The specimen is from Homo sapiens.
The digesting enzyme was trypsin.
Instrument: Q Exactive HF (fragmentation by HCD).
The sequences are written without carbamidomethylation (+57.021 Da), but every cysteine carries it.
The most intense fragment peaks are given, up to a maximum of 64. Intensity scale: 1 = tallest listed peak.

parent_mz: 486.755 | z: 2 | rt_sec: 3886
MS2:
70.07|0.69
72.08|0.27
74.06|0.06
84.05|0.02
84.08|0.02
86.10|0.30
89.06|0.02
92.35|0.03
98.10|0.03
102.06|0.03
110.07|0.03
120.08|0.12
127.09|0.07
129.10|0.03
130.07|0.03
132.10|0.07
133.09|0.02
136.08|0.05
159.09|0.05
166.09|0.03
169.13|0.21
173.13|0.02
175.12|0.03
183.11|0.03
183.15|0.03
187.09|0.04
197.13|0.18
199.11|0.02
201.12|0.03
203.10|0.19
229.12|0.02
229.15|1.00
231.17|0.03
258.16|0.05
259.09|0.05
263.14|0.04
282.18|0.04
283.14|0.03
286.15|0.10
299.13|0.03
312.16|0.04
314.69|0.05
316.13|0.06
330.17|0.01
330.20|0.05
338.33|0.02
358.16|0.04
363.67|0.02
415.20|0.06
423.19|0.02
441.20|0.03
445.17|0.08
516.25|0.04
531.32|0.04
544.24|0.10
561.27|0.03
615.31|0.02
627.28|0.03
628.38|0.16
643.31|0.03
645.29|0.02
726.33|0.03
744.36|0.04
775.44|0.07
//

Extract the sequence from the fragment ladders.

For precursor m/z 486.755 and charge 2+: neutral mass 971.495 Da.

y-ion series, C-terminus onward, starting at 19.018 (water plus a proton):
y1 132.10: +113.08 = L/I
y2 229.15: +97.05 = P
y3 330.20: +101.05 = T
Last y -> MH+ (whole peptide): 642.30 = an unassigned stretch

b ions read from the N-terminal end; the starting point is a proton (1.007):
b2 286.15: +285.14 = a gap that may be E + R, or V + W (this step gives no order)
b3 415.20: +129.05 = E
b4 544.24: +129.04 = E
b5 643.31: +99.07 = V
b6 744.36: +101.05 = T
Step from the last b ion to MH+ less water: 210.13 = a gap that may be L/I + P (this step gives no order)

What the steps support is (285.14 Da)EEVTPL; they leave the rest open. Read L as L or I.

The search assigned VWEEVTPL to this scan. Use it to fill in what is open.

285.14: VW, 285.148 by calculation
Peptide mass: 971.496 Da (calculated).

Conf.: 98%
Marked peaks:
70.07	Imm-P
72.08	Imm-V
74.06	Imm-T
84.05	Imm-E-H2O
86.10	Imm-L/I
102.06	Imm-E
132.10	y1
159.09	Imm-W
173.13	internal VT-CO
183.11	internal VT-H2O
199.11	internal TP
201.12	internal VT
229.12	internal EV
229.15	y2
258.16	a2
259.09	internal EE
286.15	b2
312.16	internal EVT-H2O
316.13	internal WE
330.17	internal EVT
330.20	y3
358.16	internal EEV
415.20	b3
445.17	internal WEE
516.25	a4
544.24	b4
615.31	a5
643.31	b5
744.36	b6